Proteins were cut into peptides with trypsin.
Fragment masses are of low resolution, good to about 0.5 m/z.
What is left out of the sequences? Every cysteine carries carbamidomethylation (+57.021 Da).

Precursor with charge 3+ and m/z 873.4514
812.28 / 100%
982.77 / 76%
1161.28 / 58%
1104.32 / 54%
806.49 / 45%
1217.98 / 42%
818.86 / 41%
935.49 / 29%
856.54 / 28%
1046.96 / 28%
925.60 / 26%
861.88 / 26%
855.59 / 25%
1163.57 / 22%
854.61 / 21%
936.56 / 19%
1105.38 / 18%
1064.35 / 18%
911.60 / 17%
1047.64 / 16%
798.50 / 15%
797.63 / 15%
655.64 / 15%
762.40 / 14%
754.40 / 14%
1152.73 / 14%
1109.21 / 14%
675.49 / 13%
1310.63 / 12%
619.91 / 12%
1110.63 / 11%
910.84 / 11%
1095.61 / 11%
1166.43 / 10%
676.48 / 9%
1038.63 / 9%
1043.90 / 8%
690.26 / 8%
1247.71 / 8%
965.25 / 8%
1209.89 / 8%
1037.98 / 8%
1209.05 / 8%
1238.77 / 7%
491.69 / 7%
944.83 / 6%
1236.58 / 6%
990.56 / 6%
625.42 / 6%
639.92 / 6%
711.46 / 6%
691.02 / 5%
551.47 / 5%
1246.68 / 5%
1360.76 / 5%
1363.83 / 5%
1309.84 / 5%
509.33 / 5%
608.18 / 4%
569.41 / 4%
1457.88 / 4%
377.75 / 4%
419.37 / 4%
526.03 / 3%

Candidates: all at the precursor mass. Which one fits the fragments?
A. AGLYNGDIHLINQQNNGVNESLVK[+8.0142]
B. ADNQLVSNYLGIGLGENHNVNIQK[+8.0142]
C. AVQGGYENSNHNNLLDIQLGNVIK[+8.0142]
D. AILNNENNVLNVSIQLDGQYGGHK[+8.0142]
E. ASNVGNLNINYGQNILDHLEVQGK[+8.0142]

Candidate D: AILNNENNVLNVSIQLDGQYGGHK[+8.0142].

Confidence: 0.99
What each peak is: y(5)-H2O at 551.47, y(5) at 569.41, y(22)-H2O+++ at 806.49, y(22)+++ at 812.28, y(15)++ or b(15)++ at 818.86, a(8) at 855.59, y(17)++ at 925.60, y(20)++ at 1104.32, y(10) at 1110.63, y(21)++ at 1161.28, y(22)-H2O++ at 1209.05, b(11) at 1209.89, y(22)++ at 1217.98